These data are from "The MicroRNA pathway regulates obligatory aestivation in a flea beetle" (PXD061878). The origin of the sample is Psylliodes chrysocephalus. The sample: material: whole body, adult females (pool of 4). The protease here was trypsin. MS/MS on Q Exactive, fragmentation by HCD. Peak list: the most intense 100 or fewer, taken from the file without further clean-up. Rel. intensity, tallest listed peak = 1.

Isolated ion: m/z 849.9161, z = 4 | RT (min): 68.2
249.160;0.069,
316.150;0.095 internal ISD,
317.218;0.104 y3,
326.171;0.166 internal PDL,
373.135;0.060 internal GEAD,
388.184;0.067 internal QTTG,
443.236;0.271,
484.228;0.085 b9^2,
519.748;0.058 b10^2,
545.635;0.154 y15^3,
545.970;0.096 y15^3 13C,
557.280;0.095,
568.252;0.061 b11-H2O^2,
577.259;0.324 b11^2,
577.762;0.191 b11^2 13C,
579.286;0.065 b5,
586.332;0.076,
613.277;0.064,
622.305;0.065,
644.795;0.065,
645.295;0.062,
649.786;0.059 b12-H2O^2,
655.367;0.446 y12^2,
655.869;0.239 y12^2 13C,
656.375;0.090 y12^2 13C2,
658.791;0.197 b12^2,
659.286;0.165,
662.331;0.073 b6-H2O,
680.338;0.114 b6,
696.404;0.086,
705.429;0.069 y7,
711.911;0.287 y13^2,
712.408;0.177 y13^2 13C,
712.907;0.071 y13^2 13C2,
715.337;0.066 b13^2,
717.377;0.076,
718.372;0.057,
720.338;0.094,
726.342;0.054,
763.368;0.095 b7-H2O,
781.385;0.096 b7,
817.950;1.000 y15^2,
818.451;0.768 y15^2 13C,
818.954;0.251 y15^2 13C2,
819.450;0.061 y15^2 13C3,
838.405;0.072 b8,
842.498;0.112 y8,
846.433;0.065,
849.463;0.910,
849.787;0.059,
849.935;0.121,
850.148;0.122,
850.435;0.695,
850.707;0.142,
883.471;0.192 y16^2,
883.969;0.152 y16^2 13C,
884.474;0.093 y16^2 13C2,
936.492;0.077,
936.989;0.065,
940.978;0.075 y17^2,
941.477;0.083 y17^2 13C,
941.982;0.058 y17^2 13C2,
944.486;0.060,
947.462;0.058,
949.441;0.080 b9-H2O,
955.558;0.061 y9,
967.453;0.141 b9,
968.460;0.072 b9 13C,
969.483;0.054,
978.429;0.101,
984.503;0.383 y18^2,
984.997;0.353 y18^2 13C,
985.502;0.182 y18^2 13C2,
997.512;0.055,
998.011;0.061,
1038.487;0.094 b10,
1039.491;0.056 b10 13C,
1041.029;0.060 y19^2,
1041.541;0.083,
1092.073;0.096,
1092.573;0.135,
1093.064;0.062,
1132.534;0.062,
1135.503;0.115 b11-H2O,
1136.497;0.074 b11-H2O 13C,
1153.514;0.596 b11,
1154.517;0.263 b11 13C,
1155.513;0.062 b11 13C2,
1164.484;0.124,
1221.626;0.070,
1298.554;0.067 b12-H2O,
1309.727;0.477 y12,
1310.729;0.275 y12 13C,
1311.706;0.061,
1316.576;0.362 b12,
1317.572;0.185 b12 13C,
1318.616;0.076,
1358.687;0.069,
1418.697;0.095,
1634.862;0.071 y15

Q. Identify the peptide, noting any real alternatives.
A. EALHQTTGEADYISDMPDLPEQLHAAFVVAK - 0.99

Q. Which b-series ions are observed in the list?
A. b5, b6, b7, b8, b9, b10, b11, b12 and b13.

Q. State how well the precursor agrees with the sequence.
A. The mass error is +0.3 ppm, as the calculated m/z is 849.9159.

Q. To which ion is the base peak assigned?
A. The identity of the m/z 817.950 peak is y15^2: the last 15 residues (PDLPEQLHAAFVVAK), charge 2+.